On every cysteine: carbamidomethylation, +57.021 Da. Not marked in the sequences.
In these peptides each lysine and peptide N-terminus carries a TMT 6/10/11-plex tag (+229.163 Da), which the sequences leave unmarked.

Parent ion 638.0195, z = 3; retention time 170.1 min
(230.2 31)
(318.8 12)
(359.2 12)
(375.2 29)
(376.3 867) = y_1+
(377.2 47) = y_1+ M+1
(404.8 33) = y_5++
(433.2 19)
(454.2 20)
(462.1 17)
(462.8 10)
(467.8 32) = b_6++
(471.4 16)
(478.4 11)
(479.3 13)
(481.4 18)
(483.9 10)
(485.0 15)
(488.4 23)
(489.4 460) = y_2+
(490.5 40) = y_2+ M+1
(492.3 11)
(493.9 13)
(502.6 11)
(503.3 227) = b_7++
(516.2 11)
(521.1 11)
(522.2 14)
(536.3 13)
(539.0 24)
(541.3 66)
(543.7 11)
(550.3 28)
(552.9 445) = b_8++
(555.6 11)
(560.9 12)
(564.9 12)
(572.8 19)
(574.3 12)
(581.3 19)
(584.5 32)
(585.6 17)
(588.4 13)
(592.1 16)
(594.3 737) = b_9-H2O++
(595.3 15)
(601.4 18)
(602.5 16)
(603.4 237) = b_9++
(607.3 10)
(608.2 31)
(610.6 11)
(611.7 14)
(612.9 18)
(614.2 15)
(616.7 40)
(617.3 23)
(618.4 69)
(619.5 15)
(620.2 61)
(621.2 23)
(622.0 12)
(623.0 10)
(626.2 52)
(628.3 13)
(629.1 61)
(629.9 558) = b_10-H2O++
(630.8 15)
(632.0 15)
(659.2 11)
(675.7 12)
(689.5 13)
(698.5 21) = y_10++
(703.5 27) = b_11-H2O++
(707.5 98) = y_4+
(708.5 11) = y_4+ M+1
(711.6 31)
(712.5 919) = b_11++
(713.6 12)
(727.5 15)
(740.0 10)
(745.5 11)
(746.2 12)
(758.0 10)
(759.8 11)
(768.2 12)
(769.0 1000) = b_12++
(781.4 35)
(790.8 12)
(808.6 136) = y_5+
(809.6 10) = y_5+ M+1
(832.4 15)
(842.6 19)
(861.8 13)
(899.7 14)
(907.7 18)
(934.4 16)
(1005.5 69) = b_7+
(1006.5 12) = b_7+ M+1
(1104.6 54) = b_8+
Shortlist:
1. VGMCEQAVTAFLK | almost certain, 99%
Modified residues: only the fixed ones | Monoisotopic mass: 1911.0364 Da | Share of listed intensity explained: 80% | Cleavages seen: 7 of 12 | From protein: WD repeat-containing protein 35 (WDR35, Q9P2L0) | Species: Homo sapiens | Order not fixed by the main ion series: V1-M3, C4-Q6, A10-F11

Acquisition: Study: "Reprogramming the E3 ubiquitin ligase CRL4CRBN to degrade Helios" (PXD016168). organism=Homo sapiens. Recorded for this sample: run type: fraction series; strain: Jurkat; material: cells; health: T-cell acute lymphoblastic leukemia cell line; time: 4 hours; tmt channels: vehicle (DMSO) x3, ALV1 1 µM, ALV2 1 µM; fraction: 8. Enzyme: trypsin. Which instrument and fragmentation? Orbitrap Fusion Lumos and CID. Fragments were measured at unit resolution, so match them within 0.5 m/z.